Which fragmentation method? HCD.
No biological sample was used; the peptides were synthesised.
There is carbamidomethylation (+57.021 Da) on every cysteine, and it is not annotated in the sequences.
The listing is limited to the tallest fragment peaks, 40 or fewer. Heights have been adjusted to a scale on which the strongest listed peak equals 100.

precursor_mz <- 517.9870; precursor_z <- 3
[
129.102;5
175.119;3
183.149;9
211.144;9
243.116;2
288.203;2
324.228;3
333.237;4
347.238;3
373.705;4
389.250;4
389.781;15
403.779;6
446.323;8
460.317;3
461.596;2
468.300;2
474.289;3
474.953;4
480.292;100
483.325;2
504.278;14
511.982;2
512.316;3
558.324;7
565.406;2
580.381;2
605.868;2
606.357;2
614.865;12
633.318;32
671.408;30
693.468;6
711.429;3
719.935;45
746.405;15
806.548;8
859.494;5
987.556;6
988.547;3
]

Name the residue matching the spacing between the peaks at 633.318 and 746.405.
The gap is 113.087, which matches leucine or isoleucine (L/I), residue mass 113.084.

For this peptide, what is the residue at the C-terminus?
It is arginine (R).

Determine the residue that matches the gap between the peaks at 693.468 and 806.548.
Spacing 113.080 -> leucine or isoleucine (L/I), residue mass 113.084.

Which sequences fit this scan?
LPLLKQILEDTIR (99%)

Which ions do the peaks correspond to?
175.12 is y1; 183.15 is a2; 211.14 is b2; 288.20 is y2; 324.23 is b3; 347.24 is b6(2+); 373.71 is y6(2+); 389.25 is y3; 403.78 is b7(2+); 460.32 is b8(2+); 480.29 is y12(3+); 483.33 is int(LLKQ); 504.28 is y4; 511.98 is prec-H2O(3+); 512.32 is prec-NH3(3+); 558.32 is y9(2+); 565.41 is b5; 580.38 is int(PLLKQ); 606.36 is y10-NH3(2+); 614.87 is y10(2+); 633.32 is y5; 671.41 is y11(2+); 693.47 is b6; 719.94 is y12(2+); 746.41 is y6; 806.55 is b7; 859.49 is y7